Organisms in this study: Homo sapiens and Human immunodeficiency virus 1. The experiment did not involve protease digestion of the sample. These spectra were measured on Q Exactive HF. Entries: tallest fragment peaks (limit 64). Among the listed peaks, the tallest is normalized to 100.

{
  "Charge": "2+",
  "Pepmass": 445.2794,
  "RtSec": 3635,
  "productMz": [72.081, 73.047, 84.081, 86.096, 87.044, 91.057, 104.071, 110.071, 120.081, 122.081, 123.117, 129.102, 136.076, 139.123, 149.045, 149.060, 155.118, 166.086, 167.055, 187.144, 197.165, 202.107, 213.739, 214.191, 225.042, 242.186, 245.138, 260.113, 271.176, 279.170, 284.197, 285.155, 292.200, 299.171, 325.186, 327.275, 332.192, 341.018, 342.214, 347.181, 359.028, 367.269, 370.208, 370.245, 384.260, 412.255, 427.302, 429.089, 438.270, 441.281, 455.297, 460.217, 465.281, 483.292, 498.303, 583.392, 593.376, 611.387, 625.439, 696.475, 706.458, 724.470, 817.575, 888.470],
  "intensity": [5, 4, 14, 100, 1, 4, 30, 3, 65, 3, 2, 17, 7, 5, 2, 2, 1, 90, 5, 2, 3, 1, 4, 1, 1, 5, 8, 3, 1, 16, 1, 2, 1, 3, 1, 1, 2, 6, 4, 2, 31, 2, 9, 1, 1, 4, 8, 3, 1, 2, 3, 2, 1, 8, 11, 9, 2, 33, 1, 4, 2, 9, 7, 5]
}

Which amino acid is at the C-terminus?
Phenylalanine, F.

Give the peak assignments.
Imm-K-NH3 84.081, Imm-L/I 86.096, Imm-F 120.081, y1 166.086, a2 214.191, b2 242.186, y2 279.170, int(GLL) 284.197, int(GAGL) 299.171, b4 370.245, b5 441.281, b6 498.303, a7 583.392, b7-H2O 593.376, b7 611.387, a8 696.475, b8-H2O 706.458, b8 724.470

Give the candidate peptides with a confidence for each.
KIAGAGLLF
Confidence in the match: secure